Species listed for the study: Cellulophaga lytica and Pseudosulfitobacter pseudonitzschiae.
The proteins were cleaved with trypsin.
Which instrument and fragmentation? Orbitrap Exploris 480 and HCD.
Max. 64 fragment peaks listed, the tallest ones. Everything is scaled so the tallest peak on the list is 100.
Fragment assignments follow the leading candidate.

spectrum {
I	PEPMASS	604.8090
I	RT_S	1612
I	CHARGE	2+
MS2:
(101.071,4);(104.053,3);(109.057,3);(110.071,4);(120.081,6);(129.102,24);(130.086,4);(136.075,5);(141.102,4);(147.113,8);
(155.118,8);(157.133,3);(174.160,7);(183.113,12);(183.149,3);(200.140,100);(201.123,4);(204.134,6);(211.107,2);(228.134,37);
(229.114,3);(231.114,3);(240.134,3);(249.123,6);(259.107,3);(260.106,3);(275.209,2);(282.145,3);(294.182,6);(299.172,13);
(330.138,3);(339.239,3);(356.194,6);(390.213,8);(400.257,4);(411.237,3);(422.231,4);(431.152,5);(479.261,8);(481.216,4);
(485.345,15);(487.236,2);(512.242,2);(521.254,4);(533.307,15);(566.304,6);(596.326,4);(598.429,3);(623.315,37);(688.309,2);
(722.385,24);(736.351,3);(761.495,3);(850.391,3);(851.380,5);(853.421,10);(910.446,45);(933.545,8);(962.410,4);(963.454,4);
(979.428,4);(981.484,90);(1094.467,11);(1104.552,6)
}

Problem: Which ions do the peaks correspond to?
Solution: y1 +K 147.11, y2 +F 294.18, y4 +GQ 479.26, y6 +GS 623.32, y7 +V 722.39, y8 +M 853.42, y9 +G 910.45, y10 +A 981.48, b2 +NI 228.13, b3 +A 299.17, b4 +G 356.19, b5 +M 487.24, y1-H2O 129.10, y1-NH3 130.09, b2-NH3 211.11, b3-NH3 282.15, a2 200.14, internal AGM 260.11, immonium Q 101.07, immonium M 104.05, immonium F 120.08

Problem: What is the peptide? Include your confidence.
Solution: NIAGMVGSGQFK
Match probability: 99%